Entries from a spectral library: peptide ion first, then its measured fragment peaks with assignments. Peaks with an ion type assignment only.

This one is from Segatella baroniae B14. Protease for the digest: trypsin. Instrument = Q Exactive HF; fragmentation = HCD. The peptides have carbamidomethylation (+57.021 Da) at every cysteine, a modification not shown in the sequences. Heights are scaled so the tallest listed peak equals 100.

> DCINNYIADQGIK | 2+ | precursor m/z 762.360
Ion at 276.064, int. 100.00 b2+
Ion at 631.340, int. 67.14 y6+
Ion at 744.424, int. 60.91 y7+
Ion at 1135.572, int. 43.19 y10+
Ion at 445.274, int. 37.89 y4+
Ion at 136.076, int. 31.13 immonium Y
Ion at 907.487, int. 28.04 y8+
Ion at 560.305, int. 25.51 y5+
Ion at 1021.529, int. 22.50 y9+
Ion at 248.069, int. 20.88 a2+
Ion at 428.251, int. 17.68 y4-NH3+
Ion at 317.218, int. 17.56 y3+
Ion at 342.177, int. 14.02 int. INN
Ion at 1248.659, int. 12.85 y11+
Ion at 147.113, int. 12.44 y1+
Ion at 1118.546, int. 11.74 y10-NH3+
Ion at 392.155, int. 11.50 int. NNY
Ion at 389.146, int. 10.90 b3+
Ion at 505.239, int. 10.11 int. INNY
Ion at 780.297, int. 8.89 b6+
Ion at 427.265, int. 7.73 y4-H2O+
Ion at 600.207, int. 7.68 b5-NH3+
Ion at 129.102, int. 7.36 y1-H2O+
Ion at 372.150, int. 7.02 int. ADQG
Ion at 130.086, int. 6.82 y1-NH3+
Ion at 229.093, int. 6.74 int. NN
Ion at 228.134, int. 6.51 int. IN
Ion at 503.188, int. 5.50 b4+
Reliability: 99%

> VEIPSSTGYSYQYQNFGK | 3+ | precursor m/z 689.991
Ion at 229.118, int. 100.00 b2+
Ion at 756.366, int. 76.17 y6+
Ion at 201.123, int. 56.69 a2+
Ion at 465.245, int. 34.25 y4+
Ion at 884.424, int. 33.86 y7+
Ion at 867.399, int. 30.54 y7-NH3+
Ion at 1134.519, int. 29.37 y9+
Ion at 576.279, int. 26.22 y5-NH3+
Ion at 351.202, int. 22.61 y3+
Ion at 1047.489, int. 21.30 y8+
Ion at 204.134, int. 20.25 y2+
Ion at 223.107, int. 18.52 int. YS-CO
Ion at 292.128, int. 16.88 int. YQ
Ion at 185.092, int. 10.68 int. PS
Ion at 771.393, int. 9.70 b8+
Ion at 448.221, int. 9.31 y4-NH3+
Ion at 342.203, int. 9.11 b3+
Ion at 1354.602, int. 8.69 y11+
Ion at 864.389, int. 8.26 y15++ iso1
Ion at 1021.480, int. 7.71 b10+
Ion at 147.113, int. 7.56 y1+
Ion at 157.097, int. 7.39 int. PS-CO
Ion at 1117.494, int. 7.33 y9-NH3+
Ion at 251.102, int. 6.77 int. YS
Ion at 406.170, int. 6.57 int. YQN
Ion at 1003.472, int. 6.54 b10-H2O+
Ion at 863.893, int. 6.35 y15++
Ion at 739.343, int. 6.33 y6-NH3+
Reliability: 99%